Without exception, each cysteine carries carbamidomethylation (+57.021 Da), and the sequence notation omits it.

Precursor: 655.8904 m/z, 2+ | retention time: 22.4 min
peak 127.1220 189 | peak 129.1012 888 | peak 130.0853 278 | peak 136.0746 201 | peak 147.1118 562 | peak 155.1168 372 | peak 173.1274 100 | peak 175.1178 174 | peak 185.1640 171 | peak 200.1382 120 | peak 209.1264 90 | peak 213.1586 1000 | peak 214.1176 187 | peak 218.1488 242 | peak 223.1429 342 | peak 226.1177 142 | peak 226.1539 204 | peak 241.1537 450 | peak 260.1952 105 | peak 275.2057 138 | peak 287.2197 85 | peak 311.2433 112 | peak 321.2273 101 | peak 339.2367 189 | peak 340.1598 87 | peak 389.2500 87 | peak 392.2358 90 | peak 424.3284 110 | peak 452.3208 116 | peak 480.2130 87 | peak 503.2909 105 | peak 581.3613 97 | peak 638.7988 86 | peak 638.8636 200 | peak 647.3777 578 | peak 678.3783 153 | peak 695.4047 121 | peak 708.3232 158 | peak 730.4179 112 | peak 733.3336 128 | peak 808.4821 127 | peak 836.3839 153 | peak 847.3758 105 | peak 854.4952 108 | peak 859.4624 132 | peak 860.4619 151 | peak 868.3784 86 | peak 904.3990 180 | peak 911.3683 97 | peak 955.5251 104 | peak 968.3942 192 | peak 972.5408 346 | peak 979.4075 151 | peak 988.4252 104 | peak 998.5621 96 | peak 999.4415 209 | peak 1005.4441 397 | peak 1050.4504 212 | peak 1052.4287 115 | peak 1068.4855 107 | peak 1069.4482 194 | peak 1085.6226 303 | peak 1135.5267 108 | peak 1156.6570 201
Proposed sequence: (+26)-KAIIENINNKK (strong)
PTMs: an acetaldehyde adduct on the N-terminus | Mass error: -4.2 ppm | Bond coverage: 10 of 10 | Taxon: Flavobacterium johnsoniae | Precursor neutral mass: 1309.766 Da | Order not fixed by the main ion series: none
Fragment annotation: 147.1118: y1, 275.2057: y2, 389.2500: y3, 503.2909: y4, 730.4179: y6, 859.4624: y7, 972.5408: y8, 1085.6226: y9, 1156.6570: y10, 155.1168: b1, 226.1539: b2, 339.2367: b3, 452.3208: b4, 581.3613: b5, 695.4047: b6, 808.4821: b7, 129.1012: y1-H2O, 130.0853: y1-NH3, 209.1264: b2-NH3, 321.2273: b3-H2O, 678.3783: b6-NH3, 127.1220: a1, 311.2433: a3, 424.3284: a4, 647.3777: precursor-NH3^2

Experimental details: Species: Flavobacterium johnsoniae UW101. Proteins were digested with trypsin. MS instrument: Orbitrap Fusion Lumos.